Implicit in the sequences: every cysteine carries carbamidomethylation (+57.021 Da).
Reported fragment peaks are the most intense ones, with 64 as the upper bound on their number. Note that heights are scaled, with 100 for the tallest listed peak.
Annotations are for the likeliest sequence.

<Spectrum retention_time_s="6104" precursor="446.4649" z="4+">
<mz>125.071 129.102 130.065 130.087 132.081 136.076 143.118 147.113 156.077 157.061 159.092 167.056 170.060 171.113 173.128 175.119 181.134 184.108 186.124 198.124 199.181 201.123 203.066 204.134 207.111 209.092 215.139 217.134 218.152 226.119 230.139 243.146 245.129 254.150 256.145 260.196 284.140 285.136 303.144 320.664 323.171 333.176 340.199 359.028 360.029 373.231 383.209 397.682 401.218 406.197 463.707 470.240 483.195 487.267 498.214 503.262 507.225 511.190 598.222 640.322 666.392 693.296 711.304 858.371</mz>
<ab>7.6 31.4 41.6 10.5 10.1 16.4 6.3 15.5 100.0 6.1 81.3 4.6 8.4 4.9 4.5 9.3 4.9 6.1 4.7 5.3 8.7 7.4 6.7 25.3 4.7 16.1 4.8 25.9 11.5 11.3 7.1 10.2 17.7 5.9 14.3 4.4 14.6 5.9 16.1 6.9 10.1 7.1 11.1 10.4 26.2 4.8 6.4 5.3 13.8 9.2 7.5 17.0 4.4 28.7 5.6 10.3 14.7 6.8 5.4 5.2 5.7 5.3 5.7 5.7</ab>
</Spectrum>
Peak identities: 156.077 y1; 303.144 y2; 503.262 y4; 640.322 y5; 320.664 y5^2+; 406.197 y7^2+; 463.707 y8^2+; 507.225 y9^2+; 243.146 b2; 340.199 b3; 487.267 b4; 285.136 y2-H2O; 397.682 y7-NH3^2+; 226.119 b2-NH3; 323.171 b3-NH3; 470.240 b4-NH3; 173.128 int SL-CO; 201.123 int SL; 203.066 int SD; 217.134 int PF-CO; 245.129 int PF; 256.145 int PW-CO; 284.140 int PW; 159.092 imm(W)
Possible sequences: {"NKPFPWSDGNHSLFH": 0.99}
Modified residues: none
Mass error: +1.7 ppm
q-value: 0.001
Measured neutral mass: 1781.830 Da
Peptide ends: one end was not made by the enzyme
Order not fixed by the main ion series: N1-K2, P5-W6, G9-N10, S12-L13

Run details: The study covers Caenorhabditis elegans and Homo sapiens. Proteins were digested with trypsin. The spectra come from Q Exactive HF, and fragmentation was by HCD.